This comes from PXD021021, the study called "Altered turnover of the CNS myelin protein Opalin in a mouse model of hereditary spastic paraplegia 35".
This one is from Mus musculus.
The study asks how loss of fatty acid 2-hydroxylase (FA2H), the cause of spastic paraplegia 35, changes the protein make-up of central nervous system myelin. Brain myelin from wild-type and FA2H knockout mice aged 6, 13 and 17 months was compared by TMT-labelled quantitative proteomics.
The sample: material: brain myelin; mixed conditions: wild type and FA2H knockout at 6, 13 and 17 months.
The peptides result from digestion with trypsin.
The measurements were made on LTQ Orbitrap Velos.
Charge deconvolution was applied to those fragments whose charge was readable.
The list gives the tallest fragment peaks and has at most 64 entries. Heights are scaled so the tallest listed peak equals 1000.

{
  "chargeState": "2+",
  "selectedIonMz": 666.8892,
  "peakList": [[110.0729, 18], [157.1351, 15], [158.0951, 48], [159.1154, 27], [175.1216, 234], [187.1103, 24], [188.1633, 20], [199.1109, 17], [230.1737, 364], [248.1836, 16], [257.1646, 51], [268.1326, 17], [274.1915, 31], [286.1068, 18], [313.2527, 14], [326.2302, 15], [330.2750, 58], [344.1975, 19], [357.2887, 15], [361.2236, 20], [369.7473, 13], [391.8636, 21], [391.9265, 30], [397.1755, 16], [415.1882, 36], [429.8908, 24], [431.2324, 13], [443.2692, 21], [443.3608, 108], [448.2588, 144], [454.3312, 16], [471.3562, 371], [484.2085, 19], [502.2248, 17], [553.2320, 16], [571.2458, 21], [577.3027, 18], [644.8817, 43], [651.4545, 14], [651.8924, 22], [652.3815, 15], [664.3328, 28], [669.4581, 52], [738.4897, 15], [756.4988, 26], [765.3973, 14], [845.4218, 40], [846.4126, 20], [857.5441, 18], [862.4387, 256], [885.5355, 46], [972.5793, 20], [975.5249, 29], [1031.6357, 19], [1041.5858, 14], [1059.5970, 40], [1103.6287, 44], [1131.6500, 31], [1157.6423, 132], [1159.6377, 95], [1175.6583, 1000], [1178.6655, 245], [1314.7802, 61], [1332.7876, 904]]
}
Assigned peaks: 175.1216 = y1, 274.1915 = y2, 361.2236 = y3, 448.2588 = y4, 577.3027 = y5, 664.3328 = y6, 862.4387 = y8, 975.5249 = y9, 471.3562 = b2, 669.4581 = b4, 756.4988 = b5, 885.5355 = b6, 443.2692 = b6++, 972.5793 = b7, 1059.5970 = b8, 158.0951 = y1-NH3, 257.1646 = y2-NH3, 344.1975 = y3-NH3, 431.2324 = y4-NH3, 454.3312 = b2-NH3, 651.4545 = b4-H2O, 369.7473 = b5-H2O++, 1041.5858 = b8-H2O, 330.2750 = a1, 443.3608 = a2, 857.5441 = a6, 1332.7876 = precursor, 415.1882 = internal PTSE, 502.2248 = internal PTSES, 230.1737 = tag ion
Shortlist:
#1 [TMT6plex]-KLPTSESSVR (80%)
#2 K[TMT6plex]LPTSESSVR (20%)
The doubt is over which residue is modified.
Observed mass: 1331.764 Da